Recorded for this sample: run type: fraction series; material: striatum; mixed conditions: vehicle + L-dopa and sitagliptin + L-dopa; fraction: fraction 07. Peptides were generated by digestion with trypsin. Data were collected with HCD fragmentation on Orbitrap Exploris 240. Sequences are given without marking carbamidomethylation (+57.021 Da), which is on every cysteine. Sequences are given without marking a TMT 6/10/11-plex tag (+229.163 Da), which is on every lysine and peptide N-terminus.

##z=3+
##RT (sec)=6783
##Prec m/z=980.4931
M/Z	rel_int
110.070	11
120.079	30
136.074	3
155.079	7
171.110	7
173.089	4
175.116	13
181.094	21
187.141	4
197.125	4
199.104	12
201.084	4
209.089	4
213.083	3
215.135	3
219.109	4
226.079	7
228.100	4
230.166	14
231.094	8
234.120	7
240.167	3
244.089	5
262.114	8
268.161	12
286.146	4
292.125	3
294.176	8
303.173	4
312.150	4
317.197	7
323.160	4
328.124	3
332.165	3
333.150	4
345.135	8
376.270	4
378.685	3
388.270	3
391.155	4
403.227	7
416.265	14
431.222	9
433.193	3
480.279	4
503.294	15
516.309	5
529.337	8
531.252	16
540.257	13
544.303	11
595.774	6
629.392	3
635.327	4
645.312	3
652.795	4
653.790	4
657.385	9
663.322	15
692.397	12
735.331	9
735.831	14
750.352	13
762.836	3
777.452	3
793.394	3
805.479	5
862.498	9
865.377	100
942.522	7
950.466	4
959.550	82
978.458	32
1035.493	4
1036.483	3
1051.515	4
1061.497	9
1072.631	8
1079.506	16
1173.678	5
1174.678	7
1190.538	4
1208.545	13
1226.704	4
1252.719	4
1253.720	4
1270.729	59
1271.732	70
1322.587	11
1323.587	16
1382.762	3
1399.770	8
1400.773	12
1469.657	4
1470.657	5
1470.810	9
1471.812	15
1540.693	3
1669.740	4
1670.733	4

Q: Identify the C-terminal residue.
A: Arginine (R)

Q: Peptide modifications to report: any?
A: Nope.

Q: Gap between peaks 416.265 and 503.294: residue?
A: The observed gap, 87.029, agrees with the residue mass of serine (S), 87.032.

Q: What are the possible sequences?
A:
1. SVSCSDLTENFAEPTLPGLYLLQR (firm, 99%)

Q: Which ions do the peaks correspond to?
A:
865.377: b6+
959.550: y8+
1271.732: y11+ M+1
1270.729: y11+
978.458: b7+
120.079: immonium F
181.094: int(PT-H2O)
1079.506: b8+
1323.587: b10+ M+1
503.294: b3+
663.322: b4+
1471.812: y13+ M+1
230.166: tag ion
416.265: b2+
750.352: b5+
175.116: y1+
1208.545: b9+
1400.773: y12+ M+1
199.104: int(PT)
268.161: int(LPG)
692.397: y5+
544.303: int(PGLYL)
1322.587: b10+
1061.497: b8-H2O+
862.498: y7+
431.222: int(PGLY)
1470.810: y13+
657.385: int(PGLYLL)
529.337: y4+
262.114: int(NF)
345.135: int(TEN)
1072.631: y9+
1399.770: y12+
231.094: int(TE)
317.197: b1+
155.079: int(PG)
171.110: int(GL)
1174.678: y10+ M+1
234.120: int(NF-CO)
942.522: y8-NH3+
226.079: int(EN-H2O)
244.089: int(EN)
1470.657: b11+ M+1
1173.678: y10+
805.479: y6+
950.466: a7+
286.146: y2-NH3+
391.155: int(ENF)
1469.657: b11+
1190.538: b9-H2O+
197.125: int(LT-H2O)
1670.733: b13+ M+1
219.109: int(FA)
201.084: int(AE)
480.279: y8++
635.327: a4+
1253.720: y11-H2O+ M+1
1252.719: y11-H2O+
303.173: y2+
173.089: int(AE-CO)
187.141: int(LT-CO)
1669.740: b13+
333.150: int(NFA)
1051.515: a8+
1540.693: b12+
645.312: b4-H2O+
136.074: immonium Y
388.270: a2+
213.083: int(TE-H2O)
215.135: int(LT)

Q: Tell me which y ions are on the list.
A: y1, y2, y4, y5, y6, y7, y8, y9, y10, y11, y12 and y13.

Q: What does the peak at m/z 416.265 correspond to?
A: The signal at m/z 416.265 is annotated b2+: the first 2 residues (SV), charge 1+.